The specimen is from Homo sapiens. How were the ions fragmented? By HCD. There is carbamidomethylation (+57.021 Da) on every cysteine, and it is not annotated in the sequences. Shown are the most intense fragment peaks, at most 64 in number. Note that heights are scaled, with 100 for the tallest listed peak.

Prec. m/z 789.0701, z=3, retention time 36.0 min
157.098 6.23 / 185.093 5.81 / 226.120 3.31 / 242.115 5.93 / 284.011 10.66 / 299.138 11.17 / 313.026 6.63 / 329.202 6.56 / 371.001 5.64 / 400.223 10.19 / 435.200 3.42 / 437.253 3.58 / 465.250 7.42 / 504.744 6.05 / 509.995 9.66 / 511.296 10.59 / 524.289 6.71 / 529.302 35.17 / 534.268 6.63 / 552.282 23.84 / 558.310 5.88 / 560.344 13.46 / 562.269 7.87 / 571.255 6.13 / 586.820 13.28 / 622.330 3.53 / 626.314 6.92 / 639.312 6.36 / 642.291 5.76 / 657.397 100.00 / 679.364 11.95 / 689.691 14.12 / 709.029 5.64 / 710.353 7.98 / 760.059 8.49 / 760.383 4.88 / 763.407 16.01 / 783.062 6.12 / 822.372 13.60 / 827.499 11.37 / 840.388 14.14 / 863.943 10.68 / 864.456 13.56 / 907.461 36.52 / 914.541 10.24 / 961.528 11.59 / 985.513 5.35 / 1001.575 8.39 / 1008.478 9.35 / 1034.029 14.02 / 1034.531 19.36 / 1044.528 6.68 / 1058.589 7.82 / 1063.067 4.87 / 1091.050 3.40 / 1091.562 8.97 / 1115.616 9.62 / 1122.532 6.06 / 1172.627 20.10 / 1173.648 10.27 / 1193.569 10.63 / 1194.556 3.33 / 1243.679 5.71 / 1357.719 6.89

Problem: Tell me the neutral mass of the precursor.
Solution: M = (m/z − 1.00728) × 3 = 2364.188 Da.

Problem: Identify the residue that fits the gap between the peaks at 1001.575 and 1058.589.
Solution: The gap equals 57.014 and corresponds to glycine (G), which has a residue mass of 57.021.

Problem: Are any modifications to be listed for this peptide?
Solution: No, there is none to report.

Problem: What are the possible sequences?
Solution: SPGGPGVSGGSPAGGAGGGSSGLPPSTKK
ID confidence: very strong
Competing matches: none

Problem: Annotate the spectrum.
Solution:
657.397  y(6)
907.461  y(22)^2
552.282  b(7)
1172.627  y(13)
1034.531  y(25)^2+i
763.407  y(18)^2
840.388  b(11)
1034.029  y(25)^2
822.372  b(11)-H2O
560.344  y(5)
586.820  y(13)^2
679.364  y(16)^2
827.499  y(8)
299.138  b(4)
863.943  y(21)^2
1193.569  b(16)
914.541  y(9)
1115.616  y(12)
1008.478  b(13)
760.059  y(28)^3
1001.575  y(10)
1058.589  y(11)
465.250  int(PGGPGV)
1357.719  y(16)
524.289  a(7)
534.268  b(7)-H2O
329.202  y(6)^2
639.312  b(8)
157.098  a(2)
783.062  prec-H2O^3
1122.532  b(15)
242.115  b(3)
558.310  y(12)^2
185.093  b(2)
1243.679  y(14)
985.513  y(24)^2
622.330  y(14)^2
435.200  b(6)-H2O
1091.050  y(27)^2
226.120  int(PAG)